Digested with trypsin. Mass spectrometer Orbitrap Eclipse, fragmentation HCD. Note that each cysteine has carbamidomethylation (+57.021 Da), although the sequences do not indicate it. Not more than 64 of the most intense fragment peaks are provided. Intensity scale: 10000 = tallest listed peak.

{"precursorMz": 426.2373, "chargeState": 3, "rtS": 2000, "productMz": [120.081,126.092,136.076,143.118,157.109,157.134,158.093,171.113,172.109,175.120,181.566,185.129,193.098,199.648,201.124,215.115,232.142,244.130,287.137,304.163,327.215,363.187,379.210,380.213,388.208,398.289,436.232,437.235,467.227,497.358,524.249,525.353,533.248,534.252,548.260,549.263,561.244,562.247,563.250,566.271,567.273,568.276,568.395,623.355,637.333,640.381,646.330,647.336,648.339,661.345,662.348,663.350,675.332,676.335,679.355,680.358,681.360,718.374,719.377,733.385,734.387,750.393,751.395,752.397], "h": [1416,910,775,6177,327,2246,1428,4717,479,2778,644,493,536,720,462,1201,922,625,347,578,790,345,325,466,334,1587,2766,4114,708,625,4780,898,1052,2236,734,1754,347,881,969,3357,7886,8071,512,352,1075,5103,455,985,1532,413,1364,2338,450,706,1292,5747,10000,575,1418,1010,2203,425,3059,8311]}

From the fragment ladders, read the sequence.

Converting the precursor at m/z 426.2373 (3+) to neutral mass gives 1275.690 Da.

The y ladder begins at 19.018 (water plus a proton) and is read from the C-terminus:
y1 175.120: +156.102 = R
y2 304.163: +129.043 = E
y3 467.227: +163.064 = Y
y4 524.249: +57.022 = G
y5 637.333: +113.084 = L/I
Last y ion to whole peptide (MH+): 639.36 = unidentified residues

In the b series, reading runs from the N-terminus and begins at a proton (1.007):
b(n) 327.215: +326.208 = unidentified residues
b(n) 525.353: +198.138 = maybe V + V
b(n) 640.381: +115.028 = D

Sequence with mass gaps: [326.208 Da][198.138 Da]DLGYER. I and L are not distinguished.

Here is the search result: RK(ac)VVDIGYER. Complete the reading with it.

- RK(ac): calculated 326.207, observed 326.208
- VV: calculated 198.137, observed 198.138
The whole peptide comes to 1275.694 Da, against 1275.690 measured.

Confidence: 90%
Ions assigned: 175.120 y1, 304.163 y2, 467.227 y3, 524.249 y4, 637.333 y5, 327.215 b2, 525.353 b4, 640.381 b5, 157.109 y1-H2O, 158.093 y1-NH3, 287.137 y2-NH3, 623.355 b5-NH3, 398.289 a3, 497.358 a4, 126.092 K(ac)-NH3 immonium, 136.076 Y immonium, 143.118 K(ac) immonium